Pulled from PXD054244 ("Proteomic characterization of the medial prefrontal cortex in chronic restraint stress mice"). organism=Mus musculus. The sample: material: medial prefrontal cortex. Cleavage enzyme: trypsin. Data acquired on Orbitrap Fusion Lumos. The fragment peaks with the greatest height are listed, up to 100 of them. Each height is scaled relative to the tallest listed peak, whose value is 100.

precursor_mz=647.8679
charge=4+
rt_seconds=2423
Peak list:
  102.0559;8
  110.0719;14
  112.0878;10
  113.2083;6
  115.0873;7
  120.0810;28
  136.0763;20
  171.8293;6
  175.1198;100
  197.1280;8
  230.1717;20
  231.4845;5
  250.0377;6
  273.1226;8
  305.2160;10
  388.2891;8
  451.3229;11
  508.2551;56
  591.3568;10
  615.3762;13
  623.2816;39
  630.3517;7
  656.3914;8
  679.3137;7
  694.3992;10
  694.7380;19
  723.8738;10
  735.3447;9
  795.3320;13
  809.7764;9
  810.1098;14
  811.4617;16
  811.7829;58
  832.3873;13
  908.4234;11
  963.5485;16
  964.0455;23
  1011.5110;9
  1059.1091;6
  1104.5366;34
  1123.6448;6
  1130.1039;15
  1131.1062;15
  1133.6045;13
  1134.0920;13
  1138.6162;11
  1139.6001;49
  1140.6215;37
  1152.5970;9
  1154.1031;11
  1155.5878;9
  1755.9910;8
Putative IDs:
1. [TMTpro]-K[TMTpro]YLESVRPVLGDDAFDR [very strong]
Mods: a TMTpro tag on the N-terminus and a TMTpro tag on K1 | Elemental formula: C104[13C]14H188N26[15N]4O34 | Calculated mass: 2587.4255 Da | Precursor mass error: +6.5 ppm | Bond coverage: 8 of 16 | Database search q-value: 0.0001 | From protein: Palmitoyl thioesterase CPT1C (Cpt1c, Q8BGD5) | Protein positions: 185-201 | Organism: Mus musculus | Stretches of unproven order: K1-E4, V6-R7, P8-V9, G11-D12, A14-D16
Annotation:
y1	175.1198
y4	508.2551
y5	623.2816
y10	1104.5366
imm. F	120.0810
imm. Y	136.0763
b13+++ M+1	694.7380
b5++	615.3762
y7	795.3320
y8	908.4234
cleaved tag	305.2160
b13+++	694.3992
y13++	723.8738
imm. R-NH3	112.0878
b6-NH3++	656.3914
y2-NH3	273.1226
imm. E	102.0559